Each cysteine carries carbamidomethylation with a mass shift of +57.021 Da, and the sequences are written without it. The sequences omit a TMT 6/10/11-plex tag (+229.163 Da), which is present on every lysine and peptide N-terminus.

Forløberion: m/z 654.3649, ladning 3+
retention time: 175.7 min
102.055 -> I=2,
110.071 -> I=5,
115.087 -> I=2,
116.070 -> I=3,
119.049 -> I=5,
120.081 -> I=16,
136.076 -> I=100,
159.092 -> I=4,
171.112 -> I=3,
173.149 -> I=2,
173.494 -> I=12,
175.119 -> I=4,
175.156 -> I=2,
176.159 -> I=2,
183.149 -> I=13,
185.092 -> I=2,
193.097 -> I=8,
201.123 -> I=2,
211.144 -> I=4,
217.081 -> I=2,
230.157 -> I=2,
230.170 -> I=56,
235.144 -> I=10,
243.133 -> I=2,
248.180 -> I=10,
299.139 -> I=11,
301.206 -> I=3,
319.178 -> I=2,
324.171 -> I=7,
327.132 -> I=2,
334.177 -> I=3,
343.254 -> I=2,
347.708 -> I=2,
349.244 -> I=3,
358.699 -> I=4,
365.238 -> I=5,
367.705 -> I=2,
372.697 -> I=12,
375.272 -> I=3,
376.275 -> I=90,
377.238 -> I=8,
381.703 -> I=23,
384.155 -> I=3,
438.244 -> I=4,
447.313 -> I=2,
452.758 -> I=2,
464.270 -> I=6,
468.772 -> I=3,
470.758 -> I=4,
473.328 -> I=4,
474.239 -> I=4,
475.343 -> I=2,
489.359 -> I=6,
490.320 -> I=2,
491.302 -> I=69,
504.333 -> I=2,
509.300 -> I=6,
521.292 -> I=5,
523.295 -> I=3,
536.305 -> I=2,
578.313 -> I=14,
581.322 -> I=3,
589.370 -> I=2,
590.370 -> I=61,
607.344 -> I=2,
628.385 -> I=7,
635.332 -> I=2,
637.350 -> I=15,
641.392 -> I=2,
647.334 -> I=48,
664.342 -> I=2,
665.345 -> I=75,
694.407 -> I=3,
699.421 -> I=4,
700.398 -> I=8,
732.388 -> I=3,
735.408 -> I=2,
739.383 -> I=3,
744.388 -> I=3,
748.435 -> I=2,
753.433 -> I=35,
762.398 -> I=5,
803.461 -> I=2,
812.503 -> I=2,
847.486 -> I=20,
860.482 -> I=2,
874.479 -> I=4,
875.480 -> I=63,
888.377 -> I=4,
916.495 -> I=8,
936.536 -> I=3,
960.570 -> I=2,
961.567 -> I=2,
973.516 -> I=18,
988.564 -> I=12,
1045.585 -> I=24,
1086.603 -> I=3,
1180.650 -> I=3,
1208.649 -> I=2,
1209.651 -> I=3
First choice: FSGGSPILGYYVDK
Assignment confidence: uncertain, 50%
Runners-up: FSGGSPIIGYYVDK (uncertain, 50%)
I/L variants: identical fragment masses.
Matched peaks, taking the likeliest candidate:
m/z 376.275: y1
m/z 491.302: y2
m/z 590.370: y3
m/z 753.433: y4
m/z 916.495: y5
m/z 973.516: y6
m/z 1086.603: y7
m/z 377.238: b1
m/z 464.270: b2
m/z 521.292: b3
m/z 578.313: b4
m/z 665.345: b5
m/z 762.398: b6
m/z 875.480: b7
m/z 988.564: b8
m/z 1045.585: b9
m/z 1208.649: b10
m/z 647.334: b5-H2O
m/z 744.388: b6-H2O
m/z 349.244: a1
m/z 637.350: a5
m/z 847.486: a7
m/z 960.570: a8
m/z 1180.650: a10
m/z 171.112: internal LG
m/z 183.149: internal PI-CO
m/z 185.092: internal SP
m/z 211.144: internal PI
m/z 299.139: internal YY-CO
m/z 327.132: internal YY
m/z 334.177: internal LGY
m/z 384.155: internal GYY
m/z 120.081: immonium F
m/z 136.076: immonium Y
m/z 230.170: tag ion
m/z 961.567: a8 isotope
m/z 1209.651: b10 isotope

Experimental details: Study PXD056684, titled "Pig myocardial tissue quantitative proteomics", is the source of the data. Material from Sus scrofa domesticus was analysed. The peptides come from proteins digested with trypsin. The instrument was Orbitrap Fusion, and the fragmentation method was HCD.